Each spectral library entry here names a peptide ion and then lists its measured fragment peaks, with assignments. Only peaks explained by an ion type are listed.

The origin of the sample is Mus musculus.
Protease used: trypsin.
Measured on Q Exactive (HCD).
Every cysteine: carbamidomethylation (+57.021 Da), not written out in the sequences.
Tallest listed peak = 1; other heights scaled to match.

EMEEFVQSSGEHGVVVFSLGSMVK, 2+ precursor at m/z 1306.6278
(246.181 0.06) y2; (259.094 0.08) int EE; (464.255 0.08) y4; (501.165 0.11) b4-H2O; (521.276 0.28) y5; (648.236 0.11) b5-H2O; (666.246 0.11) b5; (721.393 0.29) y7;
(747.302 0.09) b6-H2O; (765.315 0.13) b6; (868.458 0.35) y8; (924.467 0.09) y18++; (967.530 0.25) y9; (974.000 0.12) y19++; (1047.534 0.21) y20++; (1066.593 0.13) y10;
(1112.060 0.13) y21++; (1176.594 0.09) y22++; (1222.687 0.36) y12; (1297.630 1.00) p-H2O++; (1359.759 0.25) y13; (1390.559 0.12) b12; (1545.808 0.09) y15; (1546.661 0.08) b14;
(1632.832 0.08) y16; (1645.728 0.22) b15; (1719.884 0.41) y17; (1744.802 0.10) b16; (1830.936 0.08) y18-NH3; (1847.936 0.32) y18
Confidence in the match: firm, 99%

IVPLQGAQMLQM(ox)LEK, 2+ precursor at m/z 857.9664
(129.103 0.06) y1-H2O; (147.113 0.10) y1; (183.150 0.25) int PL-CO; (185.165 0.16) a2; (211.145 0.19) int PL; (213.160 0.09) b2; (242.150 0.04) int LQ; (258.145 0.04) y2-H2O;
(276.155 0.04) y2; (339.204 0.33) int PLQ; (389.240 0.05) y3; (396.226 0.04) int PLQG; (467.262 0.06) int PLQGA; (536.278 0.07) y4; (595.322 0.07) int PLQGAQ; (637.815 0.11) y11-H2O++;
(646.822 0.17) y11++; (664.335 0.11) y5; (713.421 0.04) y6-CH4SO; (719.892 0.25) y13-CH4SO++; (743.378 0.09) y13-NH3++; (751.890 1.00) y13++; (777.421 0.10) y6; (844.466 0.04) y7-CH4SO;
(908.459 0.11) y7; (1019.487 0.05) y8-NH3; (1036.517 0.14) y8; (1100.579 0.12) y10-CH4SO; (1107.563 0.07) y9; (1164.577 0.36) y10; (1228.642 0.05) y11-CH4SO; (1275.608 0.08) y11-NH3;
(1292.640 0.15) y11; (1405.732 0.05) y12; (1438.781 0.06) y13-CH4SO; (1502.779 0.13) y13
Confidence in the match: firm, 99%

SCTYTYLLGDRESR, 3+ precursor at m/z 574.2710
(136.076 0.05) immonium Y; (175.119 0.05) y1; (220.076 0.06) a2; (237.124 0.08) int TY-CO; (248.070 0.17) b2; (262.152 0.17) y2; (265.118 0.04) int TY; (274.151 0.06) y4++;
(473.262 0.06) y8++; (547.296 0.06) y4; (554.792 0.14) y9++; (605.316 0.32) y10++; (686.847 0.41) y11++; (728.366 0.06) y12-H2O++; (737.371 1.00) y12++
Confidence in the match: firm, 99%